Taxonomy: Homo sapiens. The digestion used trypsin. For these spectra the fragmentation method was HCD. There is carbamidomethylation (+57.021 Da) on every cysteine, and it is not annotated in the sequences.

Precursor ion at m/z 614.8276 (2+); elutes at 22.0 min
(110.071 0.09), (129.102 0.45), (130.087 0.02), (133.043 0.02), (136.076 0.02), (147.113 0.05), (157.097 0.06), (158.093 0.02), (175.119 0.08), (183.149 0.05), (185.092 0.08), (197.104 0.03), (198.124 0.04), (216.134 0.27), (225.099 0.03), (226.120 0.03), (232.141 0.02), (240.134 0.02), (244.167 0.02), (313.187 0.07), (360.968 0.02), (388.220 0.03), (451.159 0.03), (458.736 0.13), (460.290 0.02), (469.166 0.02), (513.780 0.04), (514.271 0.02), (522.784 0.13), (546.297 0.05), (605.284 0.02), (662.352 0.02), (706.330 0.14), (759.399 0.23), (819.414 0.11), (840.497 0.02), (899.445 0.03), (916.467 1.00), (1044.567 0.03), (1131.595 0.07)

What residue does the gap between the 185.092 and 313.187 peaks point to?
It works out to 128.095, which fits lysine (K) (residue mass 128.095).

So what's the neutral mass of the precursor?
1227.641 Da [(m/z − 1.00728) × 2].

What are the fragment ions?
- y8, 916.467
- internal SK, 216.134
- y6, 706.330
- y9^2, 522.784
- y8^2, 458.736
- y7, 819.414
- b2, 185.092
- y1, 175.119
- b3, 313.187
- y10, 1131.595
- a2, 157.097
- y5, 546.297
- internal SK-H2O, 198.124
- y9-H2O^2, 513.780
- y8-NH3, 899.445
- y9, 1044.567
- y9-NH3^2, 514.271
- y2, 232.141
- imm. C(cam), 133.043
- y1-NH3, 158.093

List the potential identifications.
PSKPLCSVQGR
Reliability: 99%
Alternative assignments: none

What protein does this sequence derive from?
V-set and immunoglobulin domain-containing protein 1 (VSIG1, Q86XK7), residues 140 to 150.

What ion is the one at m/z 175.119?
The ion observed at m/z 175.119 is y1. It represents the last residue (R), charge 1+.